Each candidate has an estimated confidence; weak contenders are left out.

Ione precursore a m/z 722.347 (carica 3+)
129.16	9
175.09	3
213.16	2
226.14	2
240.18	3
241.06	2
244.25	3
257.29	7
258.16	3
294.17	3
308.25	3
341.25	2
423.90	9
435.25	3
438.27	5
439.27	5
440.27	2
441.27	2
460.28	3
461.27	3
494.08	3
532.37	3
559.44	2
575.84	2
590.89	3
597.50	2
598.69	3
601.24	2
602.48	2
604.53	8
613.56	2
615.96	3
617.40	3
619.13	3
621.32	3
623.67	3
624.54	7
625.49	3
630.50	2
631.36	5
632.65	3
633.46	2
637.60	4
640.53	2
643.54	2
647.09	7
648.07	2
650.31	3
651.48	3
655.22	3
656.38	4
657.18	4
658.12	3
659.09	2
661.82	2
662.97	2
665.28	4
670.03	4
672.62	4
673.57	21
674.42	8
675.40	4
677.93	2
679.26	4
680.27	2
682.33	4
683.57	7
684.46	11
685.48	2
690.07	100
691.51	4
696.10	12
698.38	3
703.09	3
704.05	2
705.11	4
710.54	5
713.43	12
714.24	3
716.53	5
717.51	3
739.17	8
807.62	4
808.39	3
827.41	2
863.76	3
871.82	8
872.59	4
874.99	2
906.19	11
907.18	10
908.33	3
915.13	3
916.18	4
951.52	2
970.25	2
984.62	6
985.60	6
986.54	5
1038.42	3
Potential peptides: {"KKS[Phospho]QHGAGSSVGDASRPPYR": "90%"}
Theoretical neutral mass: 2164.0175 Da | Share of listed intensity explained: 34% | Bonds covered: 6 of 19 | Protein's organism: Homo sapiens | Stretches of unproven order: S3-D13, S15-R16, P18-Y19
Marked peaks:
b2^2 129.16
y1 175.09
b2 257.29
y7^2 423.90
y3 435.25
y4 532.37
y18-H3PO4^3 or b18-NH3^3 604.53
prec-H3PO4^3 690.07
b14^2 696.10
y15^2 or b15^2 739.17
y18-H3PO4^2 or b18-NH3^2 906.19

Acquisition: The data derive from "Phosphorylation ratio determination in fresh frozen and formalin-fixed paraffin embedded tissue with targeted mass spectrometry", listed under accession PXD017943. The sample was taken from Homo sapiens. Sample conditions: material: fresh frozen brain tissue; clinical group: normal brain. Spectra from Orbitrap Fusion Lumos. Expect fragment mass errors of up to 0.5 m/z.